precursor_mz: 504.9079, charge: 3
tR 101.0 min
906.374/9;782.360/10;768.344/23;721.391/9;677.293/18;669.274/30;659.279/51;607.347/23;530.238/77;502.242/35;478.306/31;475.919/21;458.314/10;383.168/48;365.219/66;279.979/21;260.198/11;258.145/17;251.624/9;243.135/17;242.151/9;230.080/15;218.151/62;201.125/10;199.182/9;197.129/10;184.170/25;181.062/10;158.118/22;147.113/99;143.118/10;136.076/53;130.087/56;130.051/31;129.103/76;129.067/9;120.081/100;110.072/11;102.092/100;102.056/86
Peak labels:
147.113,y1+
218.151,y2+
365.219,y3+
478.306,y4+
607.347,y5+
721.391,y6+
677.293,b5+
129.103,y1-H2O+
130.087,y1-NH3+
201.125,y2-NH3+
383.168,b3-H2O+
530.238,b4-H2O+
659.279,b5-H2O+
102.056,a1+
230.080,int. N(deam)N
243.135,int. EL
120.081,imm(F)
Peptide matches:
1. EDRFEN(deam)NELFAK (confidence 65%)
2. EDRFENN(deam)ELFAK (confidence 30%)
The doubt is over which residue is modified.
Protein match: Protein diaphanous homolog 1 (DIAPH1, O60610); Residues: 803-814; Organism: Homo sapiens

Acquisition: Sample source (organism): Homo sapiens. Conditions of this sample: material: colorectal tissue, microdissected cells (FFPE); clinical group: adenoma. Enzyme used for proteolysis: trypsin. Fragmentation used: HCD.